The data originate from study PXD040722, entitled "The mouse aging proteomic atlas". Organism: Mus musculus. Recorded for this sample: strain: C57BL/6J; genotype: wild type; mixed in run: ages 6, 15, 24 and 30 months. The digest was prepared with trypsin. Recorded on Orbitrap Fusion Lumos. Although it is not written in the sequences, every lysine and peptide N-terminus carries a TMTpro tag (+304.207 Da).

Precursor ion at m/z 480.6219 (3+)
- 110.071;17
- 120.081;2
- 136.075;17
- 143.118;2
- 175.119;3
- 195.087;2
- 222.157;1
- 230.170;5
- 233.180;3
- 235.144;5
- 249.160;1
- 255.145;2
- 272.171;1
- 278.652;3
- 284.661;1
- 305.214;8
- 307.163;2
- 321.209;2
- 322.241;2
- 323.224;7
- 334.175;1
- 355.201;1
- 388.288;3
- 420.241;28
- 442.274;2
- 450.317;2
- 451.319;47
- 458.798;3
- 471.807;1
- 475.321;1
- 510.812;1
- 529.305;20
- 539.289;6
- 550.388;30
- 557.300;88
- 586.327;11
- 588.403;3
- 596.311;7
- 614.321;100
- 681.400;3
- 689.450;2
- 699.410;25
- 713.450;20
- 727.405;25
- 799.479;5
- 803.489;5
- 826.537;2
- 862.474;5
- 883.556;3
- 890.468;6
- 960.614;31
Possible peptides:
1. N(deam)HGLYVK: high
Monoisotopic mass: 1438.8429 Da | Mass error: +0.6 ppm | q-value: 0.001 | Source protein: Neutral alpha-glucosidase AB (Ganab, Q8BHN3) | Order not fixed by the main ion series: none
What each peak is: immonium H (110.07) | immonium Y (136.08) | int(HG) (195.09) | whole tag (305.21) | int(GLY) (334.18) | b4-H2O^2+ (355.20) | b1 (420.24) | y1 (451.32) | y6^2+ (510.81) | a2 (529.31) | b2-H2O (539.29) | y2 (550.39) | b2 (557.30) | a3 (586.33) | b3-H2O (596.31) | b3 (614.32) | a4 (699.41) | y3 (713.45) | b4 (727.41) | y4 (826.54) | a5 (862.47) | y5 (883.56) | b5 (890.47)